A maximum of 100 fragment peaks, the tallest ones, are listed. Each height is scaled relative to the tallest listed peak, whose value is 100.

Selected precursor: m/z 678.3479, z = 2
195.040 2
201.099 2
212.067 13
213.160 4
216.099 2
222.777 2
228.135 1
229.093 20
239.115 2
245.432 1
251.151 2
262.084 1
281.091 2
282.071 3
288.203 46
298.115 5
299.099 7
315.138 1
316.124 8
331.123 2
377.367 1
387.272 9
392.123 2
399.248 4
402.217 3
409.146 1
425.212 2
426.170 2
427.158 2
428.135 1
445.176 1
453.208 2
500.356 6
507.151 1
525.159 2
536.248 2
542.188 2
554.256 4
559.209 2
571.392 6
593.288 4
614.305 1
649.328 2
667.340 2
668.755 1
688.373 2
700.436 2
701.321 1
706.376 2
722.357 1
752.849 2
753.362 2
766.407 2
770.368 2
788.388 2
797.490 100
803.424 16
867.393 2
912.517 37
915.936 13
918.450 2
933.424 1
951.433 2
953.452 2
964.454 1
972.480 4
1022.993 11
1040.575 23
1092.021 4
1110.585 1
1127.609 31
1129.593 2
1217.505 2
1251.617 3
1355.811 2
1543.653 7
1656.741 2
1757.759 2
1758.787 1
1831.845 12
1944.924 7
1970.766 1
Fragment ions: 288.20 is y2; 387.27 is y3; 500.36 is y4; 571.39 is y5; 700.44 is y6; 797.49 is y7; 399.25 is y7^2; 912.52 is y8; 1040.58 is y9; 1127.61 is y10; 229.09 is b2; 316.12 is b3; 559.21 is b5; 1110.59 is y10-NH3; 212.07 is b2-NH3; 298.12 is b3-H2O; 299.10 is b3-NH3; 426.17 is b4-H2O; 427.16 is b4-NH3; 542.19 is b5-NH3; 201.10 is a2; 213.16 is int LV; 216.10 is int SQ; 331.12 is int SQD
Top hit: NNSQDPEALVLR
P(correct): 99%
Precursor error: -2.1 ppm | Explained intensity: 67% | Cleavages seen: 9 of 11 | Measured neutral mass: 1354.681 Da | Residues whose order the peaks leave open: L11-R12

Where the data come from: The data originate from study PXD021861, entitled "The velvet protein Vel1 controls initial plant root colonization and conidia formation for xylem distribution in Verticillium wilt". Organism of origin: Verticillium dahliae JR2. The sample: strain: JR2; material: mycelium; medium: potato dextrose medium; time: 72 h growth; extract: GFP-Trap affinity pull-down. Digestion enzyme: trypsin. The spectra were recorded on Q Exactive HF. These are deconvoluted peaks, so an ion of higher charge, the precursor included, can appear at its 1+ m/z.